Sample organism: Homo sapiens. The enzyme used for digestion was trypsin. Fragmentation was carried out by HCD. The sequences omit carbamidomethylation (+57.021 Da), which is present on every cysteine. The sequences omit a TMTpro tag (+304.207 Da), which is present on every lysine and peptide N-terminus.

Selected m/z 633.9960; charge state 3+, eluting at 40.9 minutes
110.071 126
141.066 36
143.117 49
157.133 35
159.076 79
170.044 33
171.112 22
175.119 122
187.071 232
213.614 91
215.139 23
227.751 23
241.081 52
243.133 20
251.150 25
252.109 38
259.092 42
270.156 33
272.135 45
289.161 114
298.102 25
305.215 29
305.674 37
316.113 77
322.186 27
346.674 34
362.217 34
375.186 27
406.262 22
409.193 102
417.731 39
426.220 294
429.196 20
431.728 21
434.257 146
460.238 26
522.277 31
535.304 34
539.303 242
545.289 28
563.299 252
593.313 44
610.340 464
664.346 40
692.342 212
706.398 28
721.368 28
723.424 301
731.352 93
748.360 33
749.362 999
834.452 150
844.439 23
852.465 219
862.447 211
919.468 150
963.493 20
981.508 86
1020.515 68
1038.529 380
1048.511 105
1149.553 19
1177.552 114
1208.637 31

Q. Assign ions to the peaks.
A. y1 = 175.119, y2 = 289.161, y3 = 426.220, y3(2+) = 213.614, y4 = 539.303, y4(2+) = 270.156, y5 = 610.340, y5(2+) = 305.674, y6 = 723.424, y6(2+) = 362.217, y7 = 852.465, y8 = 981.508, y9 = 1038.529, y11 = 1208.637, b1 = 434.257, b2 = 563.299, b3 = 692.342, b4 = 749.362, b5 = 862.447, b6 = 919.468, b7 = 1048.511, b8 = 1177.552, y2-NH3 = 272.135, y3-NH3 = 409.193, y4-NH3 = 522.277, y5-NH3 = 593.313, y6-NH3 = 706.398, y7-H2O = 834.452, y7-H2O(2+) = 417.731, y8-H2O = 963.493, y9-H2O = 1020.515, b2-H2O = 545.289, b4-H2O = 731.352, b5-H2O = 844.439, a1 = 406.262, a2 = 535.304, a3 = 664.346, a4 = 721.368, a8 = 1149.553, int GI-CO = 143.117, int EG-CO = 159.076, int GI = 171.112, int EG = 187.071, int EL-CO = 215.139, int EE-H2O = 241.081, int EL = 243.133, int IH = 251.150, int HN = 252.109, int EE = 259.092, int EEG-H2O = 298.102, int EEG = 316.113, int AIH = 322.186, int EEGI = 429.196, Imm-H = 110.071, whole tag = 305.215

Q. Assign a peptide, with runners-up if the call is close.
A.
- EEEGIGEELAIHNR: 99%

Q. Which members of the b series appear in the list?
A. b1, b2, b3, b4, b5, b6, b7 and b8.

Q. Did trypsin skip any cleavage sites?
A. None.

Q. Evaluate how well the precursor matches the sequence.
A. Error in ppm: +0.2 (calculated m/z 633.9959).

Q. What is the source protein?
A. Craniofacial development protein 1 (CFDP1, Q9UEE9), residues 253 to 266.